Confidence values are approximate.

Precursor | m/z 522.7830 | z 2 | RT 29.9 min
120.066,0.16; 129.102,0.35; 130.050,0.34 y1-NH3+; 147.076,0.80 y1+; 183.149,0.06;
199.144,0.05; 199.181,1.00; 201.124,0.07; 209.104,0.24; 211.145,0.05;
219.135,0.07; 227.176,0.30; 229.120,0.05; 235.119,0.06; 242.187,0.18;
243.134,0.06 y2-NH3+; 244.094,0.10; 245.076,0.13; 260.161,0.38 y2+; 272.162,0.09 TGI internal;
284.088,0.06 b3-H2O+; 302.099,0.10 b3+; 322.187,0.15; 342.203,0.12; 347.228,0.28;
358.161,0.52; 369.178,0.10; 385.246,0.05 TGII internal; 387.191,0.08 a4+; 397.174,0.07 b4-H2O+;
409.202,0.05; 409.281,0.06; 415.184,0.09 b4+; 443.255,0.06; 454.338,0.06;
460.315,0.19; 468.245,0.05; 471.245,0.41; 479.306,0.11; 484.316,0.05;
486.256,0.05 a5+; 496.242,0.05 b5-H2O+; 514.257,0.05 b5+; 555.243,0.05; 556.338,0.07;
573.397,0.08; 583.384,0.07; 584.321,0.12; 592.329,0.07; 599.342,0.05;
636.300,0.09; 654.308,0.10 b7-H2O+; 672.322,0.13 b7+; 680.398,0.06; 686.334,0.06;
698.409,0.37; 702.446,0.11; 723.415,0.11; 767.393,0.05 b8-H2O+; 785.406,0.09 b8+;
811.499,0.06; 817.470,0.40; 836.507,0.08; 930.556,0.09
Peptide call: EGDIVTGIIQ
Assignment confidence: 99%
PTMs: none
Formula: C45H77N11O17
Error: +1.5 ppm
Matched intensity: 27%
Backbone bonds with an ion: 6 of 9
From protein: Transcription termination/antitermination protein NusA (nusA, A0A1M4UPY3)
Location: 134-143
Order not shown by the fragments: E1-D3, T6-G7

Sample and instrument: Protein digestion was performed with trypsin. Spectra were acquired by HCD fragmentation; the instrument was Orbitrap Exploris 480.